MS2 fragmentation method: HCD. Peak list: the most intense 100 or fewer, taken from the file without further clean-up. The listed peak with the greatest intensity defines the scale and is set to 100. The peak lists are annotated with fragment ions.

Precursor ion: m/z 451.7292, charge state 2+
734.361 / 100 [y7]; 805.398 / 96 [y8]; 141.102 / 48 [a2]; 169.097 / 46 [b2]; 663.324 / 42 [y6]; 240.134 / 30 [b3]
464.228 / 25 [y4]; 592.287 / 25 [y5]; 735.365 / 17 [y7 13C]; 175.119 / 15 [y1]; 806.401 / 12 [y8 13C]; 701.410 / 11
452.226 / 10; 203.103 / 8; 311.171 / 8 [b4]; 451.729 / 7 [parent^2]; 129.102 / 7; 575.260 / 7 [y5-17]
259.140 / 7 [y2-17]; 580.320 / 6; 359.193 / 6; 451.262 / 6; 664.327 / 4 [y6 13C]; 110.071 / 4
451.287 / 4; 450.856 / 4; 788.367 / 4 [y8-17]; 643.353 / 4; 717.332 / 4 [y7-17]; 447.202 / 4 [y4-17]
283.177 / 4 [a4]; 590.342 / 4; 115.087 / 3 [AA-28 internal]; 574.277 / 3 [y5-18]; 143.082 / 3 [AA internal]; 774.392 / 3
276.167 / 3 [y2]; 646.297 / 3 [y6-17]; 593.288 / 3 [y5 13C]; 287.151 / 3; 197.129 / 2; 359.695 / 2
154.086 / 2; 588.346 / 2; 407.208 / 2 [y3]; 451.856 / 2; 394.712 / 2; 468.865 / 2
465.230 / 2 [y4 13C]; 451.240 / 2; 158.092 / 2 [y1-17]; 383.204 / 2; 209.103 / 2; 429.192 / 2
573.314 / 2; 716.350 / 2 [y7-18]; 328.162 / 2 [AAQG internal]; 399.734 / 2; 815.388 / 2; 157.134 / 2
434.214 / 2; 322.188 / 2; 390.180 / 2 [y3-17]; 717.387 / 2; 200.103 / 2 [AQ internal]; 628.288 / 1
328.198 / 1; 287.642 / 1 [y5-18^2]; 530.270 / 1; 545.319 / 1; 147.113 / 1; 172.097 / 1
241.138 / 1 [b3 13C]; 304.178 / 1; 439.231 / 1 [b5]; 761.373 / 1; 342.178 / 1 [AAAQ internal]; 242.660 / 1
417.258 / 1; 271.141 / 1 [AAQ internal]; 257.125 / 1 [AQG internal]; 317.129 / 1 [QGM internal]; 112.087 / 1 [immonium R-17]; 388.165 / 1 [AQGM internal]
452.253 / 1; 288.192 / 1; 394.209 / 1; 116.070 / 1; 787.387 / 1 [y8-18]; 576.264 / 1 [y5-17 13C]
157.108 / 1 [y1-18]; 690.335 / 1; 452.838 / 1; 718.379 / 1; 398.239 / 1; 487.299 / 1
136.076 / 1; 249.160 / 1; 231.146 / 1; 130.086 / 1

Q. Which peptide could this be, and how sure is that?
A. PAAAQGMTR
Estimated confidence: 99%